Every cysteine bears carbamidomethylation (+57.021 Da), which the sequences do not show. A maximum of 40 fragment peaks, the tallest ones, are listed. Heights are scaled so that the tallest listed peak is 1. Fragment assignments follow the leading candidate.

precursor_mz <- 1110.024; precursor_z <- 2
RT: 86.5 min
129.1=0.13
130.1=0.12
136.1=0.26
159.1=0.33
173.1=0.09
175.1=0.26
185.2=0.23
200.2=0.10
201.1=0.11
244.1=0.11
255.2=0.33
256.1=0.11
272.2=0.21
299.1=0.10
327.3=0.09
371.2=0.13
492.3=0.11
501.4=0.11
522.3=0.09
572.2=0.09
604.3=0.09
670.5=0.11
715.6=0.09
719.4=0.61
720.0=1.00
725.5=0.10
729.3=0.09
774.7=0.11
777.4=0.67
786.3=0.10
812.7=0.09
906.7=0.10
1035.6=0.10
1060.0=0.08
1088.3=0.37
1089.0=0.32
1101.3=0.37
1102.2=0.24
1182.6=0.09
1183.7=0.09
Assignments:
y2 +PR: 272.2
y4 +GY: 492.3
y7 +VSV: 777.4
y8 +E: 906.7
y9 +E: 1035.6
y10 +F: 1182.6
y12^2 +VR: 719.4
y2-17: 255.2
b2-18: 185.2
b3-18: 371.2
y1 or a2: 175.1
parent-18^2: 1101.3
imm(Y): 136.1
imm(W): 159.1
Interpretation: TTWYDDVRFEEVSVGYPR
How sure: confident
Theoretical neutral mass: 2218.0331 Da
Explained intensity: 48%
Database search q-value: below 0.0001
Organism: Mycolicibacterium smegmatis
Measured neutral mass: 2218.033 Da
Residues whose order the peaks leave open: T1-D6, V7-R8, V12-V14, G15-Y16, P17-R18

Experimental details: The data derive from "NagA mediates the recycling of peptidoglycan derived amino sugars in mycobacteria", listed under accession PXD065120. The specimen is from Mycolicibacterium smegmatis. Sample conditions: material: whole cells; medium: Middlebrook 7H9; time: mid-exponential phase (OD600 0.8); genotype: wild type. Digestion of the proteins employed trypsin. The instrument in this experiment was Orbitrap Fusion. MS2 resolution: low (0.5 m/z tolerance).